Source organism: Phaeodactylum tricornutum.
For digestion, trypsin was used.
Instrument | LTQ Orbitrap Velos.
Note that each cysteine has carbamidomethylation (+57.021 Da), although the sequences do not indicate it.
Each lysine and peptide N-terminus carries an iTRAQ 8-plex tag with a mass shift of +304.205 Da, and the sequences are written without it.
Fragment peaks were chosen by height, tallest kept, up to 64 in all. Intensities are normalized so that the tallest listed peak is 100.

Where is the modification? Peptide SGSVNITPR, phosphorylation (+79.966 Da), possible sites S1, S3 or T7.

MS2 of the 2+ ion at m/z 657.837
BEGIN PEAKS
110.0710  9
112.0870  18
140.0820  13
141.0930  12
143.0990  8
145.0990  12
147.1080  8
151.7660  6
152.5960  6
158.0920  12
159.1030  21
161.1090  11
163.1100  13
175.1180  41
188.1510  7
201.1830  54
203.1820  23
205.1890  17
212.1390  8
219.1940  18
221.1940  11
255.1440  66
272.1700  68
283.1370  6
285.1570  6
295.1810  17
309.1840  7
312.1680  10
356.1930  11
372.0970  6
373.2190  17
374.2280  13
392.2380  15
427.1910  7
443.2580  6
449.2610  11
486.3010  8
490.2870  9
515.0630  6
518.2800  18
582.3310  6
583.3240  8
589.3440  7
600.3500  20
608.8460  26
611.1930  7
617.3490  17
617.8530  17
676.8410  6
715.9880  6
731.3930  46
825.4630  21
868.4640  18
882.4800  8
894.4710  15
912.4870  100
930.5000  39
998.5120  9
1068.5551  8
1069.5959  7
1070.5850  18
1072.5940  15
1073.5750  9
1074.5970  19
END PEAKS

The modified site is S3, giving SGS(ph)VNITPR. Ion(s) b1 at 392.2380 and b2 at 449.2610: match for S3, no match for S1. A modification at S3 accounts for y3 at 373.2190, y4 at 486.3010 and y5 at 600.3500, whereas one at T7 does not.

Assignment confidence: near certain, 99%
Annotated peaks: 272.17 [y2]; 255.14 [y2-NH3]; 731.39 [b5-H3PO4]; 175.12 [y1]; 608.85 [prec-H3PO4^2]; 825.46 [y8-H3PO4]; 600.35 [y5]; 518.28 [b3-H3PO4]; 112.09 [immonium R-NH3]; 373.22 [y3]; 617.35 [b4-H3PO4]; 392.24 [b1]; 158.09 [y1-NH3]; 449.26 [b2]; 356.19 [y3-NH3]; 486.30 [y4]; 583.32 [y5-NH3]; 582.33 [y5-H2O]